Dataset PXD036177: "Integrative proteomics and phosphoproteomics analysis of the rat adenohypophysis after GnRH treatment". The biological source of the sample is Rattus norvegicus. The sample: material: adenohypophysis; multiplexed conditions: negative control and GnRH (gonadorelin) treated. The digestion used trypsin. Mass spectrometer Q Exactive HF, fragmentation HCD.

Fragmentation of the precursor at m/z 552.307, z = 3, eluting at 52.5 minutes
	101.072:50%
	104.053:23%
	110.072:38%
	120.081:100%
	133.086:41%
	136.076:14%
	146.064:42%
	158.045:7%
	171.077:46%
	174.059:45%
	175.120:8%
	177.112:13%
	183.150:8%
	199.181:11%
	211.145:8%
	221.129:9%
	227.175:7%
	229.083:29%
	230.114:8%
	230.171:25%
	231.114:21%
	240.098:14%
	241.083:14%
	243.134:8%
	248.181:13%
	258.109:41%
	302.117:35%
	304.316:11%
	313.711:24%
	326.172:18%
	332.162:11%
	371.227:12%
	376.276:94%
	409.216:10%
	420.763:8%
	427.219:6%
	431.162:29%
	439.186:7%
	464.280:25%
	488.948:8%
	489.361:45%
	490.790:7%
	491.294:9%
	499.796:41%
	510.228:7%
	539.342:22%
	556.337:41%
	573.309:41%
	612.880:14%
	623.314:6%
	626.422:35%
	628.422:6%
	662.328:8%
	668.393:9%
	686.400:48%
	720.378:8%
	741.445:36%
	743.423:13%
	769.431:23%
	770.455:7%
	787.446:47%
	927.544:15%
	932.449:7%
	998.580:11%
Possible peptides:
* [+42.0106]-MQEIIASVDHIK[+229.1629] (99%)
PTMs: acetylation on the N-terminus and a TMT 6/10/11-plex tag on K12; Formula: C70[13C]4H124N17[15N]O22S; Theoretical neutral mass: 1653.8963 Da; Cleavages seen: 11 of 11; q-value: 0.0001
Annotated peaks: y1 at 376.28; immonium Q at 101.07; b1 at 174.06; y2 at 489.36; a1 at 146.06; int QE at 258.11; y7++ at 499.80; y8++ at 556.34; immonium H at 110.07; y4 at 741.45; y3 at 626.42; b2 at 302.12; b3 at 431.16; y6++ at 464.28; cleaved tag at 230.17; y3++ at 313.71; immonium M at 104.05; y6 at 927.54; int QE-H2O at 240.10; y9++ at 612.88; y4++ at 371.23; y7 at 998.58; int II-CO at 199.18; y10-H2O++ at 668.39; y5++ at 420.76; int EI at 243.13; int QE-CO at 230.11; int II at 227.18; y7-H2O++ at 490.79